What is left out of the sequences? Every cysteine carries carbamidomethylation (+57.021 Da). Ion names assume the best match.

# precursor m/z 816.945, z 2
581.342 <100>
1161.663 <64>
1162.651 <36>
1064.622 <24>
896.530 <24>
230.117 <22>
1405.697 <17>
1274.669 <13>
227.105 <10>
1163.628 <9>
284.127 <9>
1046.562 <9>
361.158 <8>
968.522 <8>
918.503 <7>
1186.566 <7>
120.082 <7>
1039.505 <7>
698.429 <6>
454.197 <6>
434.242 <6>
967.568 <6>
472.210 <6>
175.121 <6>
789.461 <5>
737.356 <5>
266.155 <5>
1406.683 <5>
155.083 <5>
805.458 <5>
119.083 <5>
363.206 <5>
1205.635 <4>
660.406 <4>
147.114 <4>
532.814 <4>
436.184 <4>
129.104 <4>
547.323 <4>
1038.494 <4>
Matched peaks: 581.342 y11++, 1064.622 y10, 896.530 y8, 227.105 internal-PE, 284.127 internal-GPE, 698.429 y6, 454.197 b5-H2O, 967.568 y9, 472.210 b5, 175.121 y1, 737.356 b8, 266.155 internal-PPA, 155.083 internal-GP, 363.206 internal-PPAP, 532.814 y10++
First choice: STGPEPPAPTPLLAER, probable
PTMs: none
Formula: C72H117N19O24
Theoretical neutral mass: 1631.8519 Da
Intensity explained: 45%
Bonds covered: 6 of 15
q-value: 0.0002
Protein: Serine/arginine repetitive matrix protein 2 (SRRM2, Q9UQ35)
Location: 358-373
Protein's organism: Homo sapiens
Measured neutral mass: 1631.875 Da
Cleavage: one end was not made by the enzyme

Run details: Sampled organism(s): Homo sapiens. Experimental condition: strain: HK-2; material: cells. Digestion of the proteins employed trypsin. Instrument used: Q Exactive. Fragmentation used: HCD.